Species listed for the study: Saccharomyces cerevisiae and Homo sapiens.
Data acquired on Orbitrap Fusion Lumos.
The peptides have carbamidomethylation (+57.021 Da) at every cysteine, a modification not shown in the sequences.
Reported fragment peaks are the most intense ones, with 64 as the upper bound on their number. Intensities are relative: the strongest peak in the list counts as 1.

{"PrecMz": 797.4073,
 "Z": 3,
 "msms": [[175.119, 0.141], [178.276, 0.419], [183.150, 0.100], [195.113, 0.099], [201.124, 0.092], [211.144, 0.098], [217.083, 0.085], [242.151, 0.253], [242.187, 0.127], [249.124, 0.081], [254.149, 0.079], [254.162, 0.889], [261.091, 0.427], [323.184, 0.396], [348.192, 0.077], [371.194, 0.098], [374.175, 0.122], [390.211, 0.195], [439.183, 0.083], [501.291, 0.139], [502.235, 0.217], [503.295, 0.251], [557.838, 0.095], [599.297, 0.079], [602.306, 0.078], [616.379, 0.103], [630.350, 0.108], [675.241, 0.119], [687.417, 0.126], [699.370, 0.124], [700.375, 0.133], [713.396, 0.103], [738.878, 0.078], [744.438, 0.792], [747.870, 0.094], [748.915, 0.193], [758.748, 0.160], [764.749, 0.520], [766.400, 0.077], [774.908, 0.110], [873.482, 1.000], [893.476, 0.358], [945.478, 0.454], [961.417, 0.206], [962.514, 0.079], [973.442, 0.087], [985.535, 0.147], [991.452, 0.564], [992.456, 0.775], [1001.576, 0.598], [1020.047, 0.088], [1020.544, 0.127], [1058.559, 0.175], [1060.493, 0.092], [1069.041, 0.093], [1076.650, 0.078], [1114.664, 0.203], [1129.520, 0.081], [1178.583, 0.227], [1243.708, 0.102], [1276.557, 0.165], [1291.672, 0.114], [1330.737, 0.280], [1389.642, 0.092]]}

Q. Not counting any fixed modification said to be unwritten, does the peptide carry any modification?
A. Yes. Present: phosphorylation on S3.

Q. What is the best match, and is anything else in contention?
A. RPS[Phospho]PLSENVSELKEGAILGTGR
Conf.: very likely, 95%

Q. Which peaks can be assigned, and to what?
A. {"175.119": "y1 +R", "390.211": "y4 +GTG", "503.295": "y5 +L", "616.379": "y6 +I", "687.417": "y7 +A", "744.438": "y8 +G", "873.482": "y9 +E", "1001.576": "y10 +K", "501.291": "y10^2+", "1114.664": "y11 +L", "557.838": "y11^2+", "1243.708": "y12 +E", "1330.737": "y13 +S", "985.535": "y19^2+", "1069.041": "y20^2+ +S[Phospho]", "254.162": "b2 +RP", "961.417": "b8", "1060.493": "b9 +V", "1276.557": "b11 +SE", "1389.642": "b12 +L", "1020.047": "y20-98^2+", "323.184": "b3-98", "962.514": "b9-98", "1178.583": "b11-98", "1291.672": "b12-98", "774.908": "b14-98^2+", "764.749": "precursor-98^3+", "183.150": "internal-PL-28", "201.124": "internal-LS", "211.144": "internal-PL", "217.083": "internal-SE", "242.151": "internal-GAI", "242.187": "internal-LK", "371.194": "internal-EGAI", "1020.544": "y20-98^2+ M+1"}

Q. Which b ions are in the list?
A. b2, b8, b9, b11 and b12.

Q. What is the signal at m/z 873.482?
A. m/z 873.482 is due to y9, that is, the last 9 residues (EGAILGTGR), charge 1+.

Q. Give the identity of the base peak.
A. The ion y9 accounts for m/z 873.482: the last 9 residues (EGAILGTGR), charge 1+.

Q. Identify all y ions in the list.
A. y1, y4, y5, y6, y7, y8, y9, y10, y11, y12, y13, y19 and y20.